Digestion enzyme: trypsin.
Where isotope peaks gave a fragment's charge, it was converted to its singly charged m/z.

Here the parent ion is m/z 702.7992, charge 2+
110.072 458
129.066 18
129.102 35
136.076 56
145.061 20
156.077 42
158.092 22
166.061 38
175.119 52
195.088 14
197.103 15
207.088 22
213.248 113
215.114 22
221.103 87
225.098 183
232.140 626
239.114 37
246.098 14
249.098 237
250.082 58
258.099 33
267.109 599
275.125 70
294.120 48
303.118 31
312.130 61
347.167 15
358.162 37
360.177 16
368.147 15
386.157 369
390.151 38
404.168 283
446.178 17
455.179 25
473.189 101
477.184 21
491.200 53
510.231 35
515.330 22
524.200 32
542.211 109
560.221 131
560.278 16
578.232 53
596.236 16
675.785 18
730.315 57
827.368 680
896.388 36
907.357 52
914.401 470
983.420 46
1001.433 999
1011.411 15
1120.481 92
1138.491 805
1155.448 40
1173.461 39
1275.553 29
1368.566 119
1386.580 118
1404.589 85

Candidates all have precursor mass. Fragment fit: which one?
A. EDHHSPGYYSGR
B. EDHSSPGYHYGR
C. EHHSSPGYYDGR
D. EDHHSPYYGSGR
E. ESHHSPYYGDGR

Answer: C (EHHSSPGYYDGR). Number of matched b and y ions: 4 for A, 4 for B, 15 for C, 4 for D and 10 for E.

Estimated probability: 99%
Annotation: H immonium = 110.07 | Y immonium = 136.08 | y1-NH3 = 158.09 | y1 = 175.12 | internal HS-CO = 197.10 | internal HS-H2O = 207.09 | y2-NH3 = 215.11 | internal HS = 225.10 | y2 = 232.14 | a2 = 239.11 | b2-H2O = 249.10 | b2 = 267.11 | internal HH = 275.13 | internal HSS-H2O = 294.12 | internal HSS = 312.13 | y3 = 347.17 | b3-H2O = 386.16 | b3 = 404.17 | b4-H2O = 473.19 | b4 = 491.20 | y4 = 510.23 | b5-H2O = 560.22 | b5 = 578.23 | internal PGYYD = 596.24 | y6 = 730.32 | y7 = 827.37 | y8-H2O = 896.39 | y8 = 914.40 | y9-H2O = 983.42 | y9 = 1001.43 | y10-H2O = 1120.48 | y10 = 1138.49 | b10-H2O = 1155.45 | b10 = 1173.46 | y11 = 1275.55 | prec = 1404.59